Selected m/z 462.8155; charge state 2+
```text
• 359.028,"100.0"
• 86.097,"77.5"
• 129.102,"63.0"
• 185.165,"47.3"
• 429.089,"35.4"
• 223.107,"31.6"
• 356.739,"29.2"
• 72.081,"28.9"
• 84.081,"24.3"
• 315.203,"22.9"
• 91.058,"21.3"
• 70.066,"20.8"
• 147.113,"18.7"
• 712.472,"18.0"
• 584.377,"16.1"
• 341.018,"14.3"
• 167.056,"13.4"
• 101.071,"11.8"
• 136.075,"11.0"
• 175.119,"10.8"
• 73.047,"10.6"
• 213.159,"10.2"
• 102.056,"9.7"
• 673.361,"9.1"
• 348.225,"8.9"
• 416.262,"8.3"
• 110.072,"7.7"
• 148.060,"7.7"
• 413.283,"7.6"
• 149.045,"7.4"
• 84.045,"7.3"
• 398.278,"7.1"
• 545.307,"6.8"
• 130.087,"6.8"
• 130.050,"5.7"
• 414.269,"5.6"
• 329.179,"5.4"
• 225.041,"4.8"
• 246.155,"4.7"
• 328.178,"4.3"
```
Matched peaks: [(70.066, "P immonium"), (72.081, "V immonium"), (84.081, "K-NH3 immonium"), (86.097, "L/I immonium"), (129.102, "y1-H2O"), (130.087, "y1-NH3"), (147.113, "y1"), (185.165, "a2"), (213.159, "b2"), (315.203, "y3"), (348.225, "y7-NH3²⁺"), (356.739, "y7²⁺"), (398.278, "int(KAVV)"), (413.283, "y8²⁺"), (414.269, "y4"), (584.377, "y6"), (712.472, "y7")]
Best hit: VIKAVVPAK (0.99)
Modified residues: none
Chemical formula: C44H81N11O10
Explained intensity: 54%
Bonds covered: 6 of 8
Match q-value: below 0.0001
From protein: S-adenosylmethionine synthase isoform type-2 (MAT2A, P31153)
Location: 226-234
Organism: Homo sapiens
Precursor neutral mass: 923.616 Da

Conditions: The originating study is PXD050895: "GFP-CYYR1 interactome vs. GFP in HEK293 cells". The sample analysed here came from Homo sapiens. Conditions of this sample: strain: HEK293; material: cell lysate; extract: GFP-Trap affinity pull-down. The enzyme used for digestion was trypsin. Setup: Q Exactive HF-X, HCD.